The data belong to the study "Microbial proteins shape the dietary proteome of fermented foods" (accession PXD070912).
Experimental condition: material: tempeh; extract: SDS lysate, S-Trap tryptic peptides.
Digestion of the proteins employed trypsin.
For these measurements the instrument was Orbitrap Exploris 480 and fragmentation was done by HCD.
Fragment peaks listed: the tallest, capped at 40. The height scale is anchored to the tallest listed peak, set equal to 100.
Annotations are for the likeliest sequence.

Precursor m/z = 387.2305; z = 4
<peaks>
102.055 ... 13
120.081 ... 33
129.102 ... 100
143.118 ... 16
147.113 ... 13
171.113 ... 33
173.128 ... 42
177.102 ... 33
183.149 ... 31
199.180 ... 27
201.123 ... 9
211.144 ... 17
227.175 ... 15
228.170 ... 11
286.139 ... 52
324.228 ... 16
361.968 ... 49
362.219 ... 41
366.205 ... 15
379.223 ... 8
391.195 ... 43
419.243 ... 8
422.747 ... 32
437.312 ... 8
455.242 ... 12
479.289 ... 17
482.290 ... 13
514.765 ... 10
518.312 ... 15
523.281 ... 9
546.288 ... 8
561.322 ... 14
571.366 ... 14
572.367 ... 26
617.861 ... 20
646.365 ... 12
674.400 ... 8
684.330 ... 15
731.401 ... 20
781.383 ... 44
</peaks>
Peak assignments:
| m/z | ion |
|---|---|
| 147.113 | y1 +K |
| 684.330 | y6 |
| 781.383 | y7 +P |
| 391.195 | y7++ |
| 455.242 | y8++ +K |
| 561.322 | y10++ +IV |
| 617.861 | y11++ +L |
| 674.400 | y12++ +I |
| 482.290 | y13+++ +P |
| 361.968 | y13++++ |
| 129.102 | y1-H2O |
| 177.102 | y3-H2O++ |
| 171.113 | a2 |
| 324.228 | internal-PIL |
| 437.312 | internal-PILI |
| 102.055 | imm(E) |
| 362.219 | y13++++ isotope |
Proposed peptides:
1. TPILIVKPPSEHSK, 0.99
PTMs: none; Elemental formula: C71H120N18O20; Error: +0.2 ppm; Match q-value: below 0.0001